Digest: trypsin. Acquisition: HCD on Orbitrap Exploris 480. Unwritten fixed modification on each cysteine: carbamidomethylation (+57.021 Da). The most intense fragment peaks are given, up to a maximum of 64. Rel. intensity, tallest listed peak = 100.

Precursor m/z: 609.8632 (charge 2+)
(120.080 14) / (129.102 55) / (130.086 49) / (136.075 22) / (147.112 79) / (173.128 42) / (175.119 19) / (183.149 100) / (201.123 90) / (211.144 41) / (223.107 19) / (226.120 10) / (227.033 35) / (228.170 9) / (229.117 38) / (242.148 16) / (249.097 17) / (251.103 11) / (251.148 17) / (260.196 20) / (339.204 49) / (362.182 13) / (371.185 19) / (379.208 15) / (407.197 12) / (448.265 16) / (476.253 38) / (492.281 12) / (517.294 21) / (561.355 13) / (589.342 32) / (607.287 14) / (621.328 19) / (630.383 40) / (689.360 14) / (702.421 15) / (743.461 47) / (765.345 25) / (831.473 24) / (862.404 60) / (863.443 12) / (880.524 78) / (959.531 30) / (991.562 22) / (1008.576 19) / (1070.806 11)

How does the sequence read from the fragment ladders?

Charge 2+ and m/z 609.8632 put the neutral mass of the precursor at 1217.712 Da.

Stepping through the y ions from the C-terminus, beginning from water plus a proton (19.018):
y1 147.112: +128.094 = K
y2 260.196: +113.084 = L/I
y4 517.294: +257.098 = a gap, perhaps A + W, or C(+57.02) + P, or E + Q
y5 630.383: +113.089 = L/I
y6 743.461: +113.078 = L/I
y7 880.524: +137.063 = H
y8 1008.576: +128.052 = Q
Difference between MH+ and the last y ion: 210.14 = a gap, perhaps L/I + P

b series (read from the N-terminus; start 1.007, a proton):
b2 211.144: +210.137 = a gap, perhaps L/I + P
b3 339.204: +128.060 = Q
b4 476.253: +137.049 = H
b5 589.342: +113.089 = L/I
b6 702.421: +113.079 = L/I
b7 831.473: +129.052 = E
b8 959.531: +128.058 = Q
Gap from the last b ion to MH+ - H2O: 241.18 = a gap, perhaps K + L/I

Reading, N- to C-terminus: (210.137 Da)QHLLEQLK (unresolved stretches are given as masses). Read L as L or I.

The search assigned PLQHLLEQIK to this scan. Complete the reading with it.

The gap of 210.137 is PL, calculated 210.137.
Total: 1217.713 Da calculated, 1217.712 Da from the precursor.

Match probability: 99%
Assigned peaks: y1-H2O = 129.102; y1-NH3 = 130.086; y1 = 147.112; a2 = 183.149; b2 = 211.144; int(LQ) = 242.148; int(HL) = 251.148; y2 = 260.196; b3 = 339.204; int(LQH) = 379.208; a4 = 448.265; b4 = 476.253; y4 = 517.294; b5 = 589.342; y5 = 630.383; b6 = 702.421; y6 = 743.461; b7 = 831.473; y7 = 880.524; b8 = 959.531; y8-NH3 = 991.562; y8 = 1008.576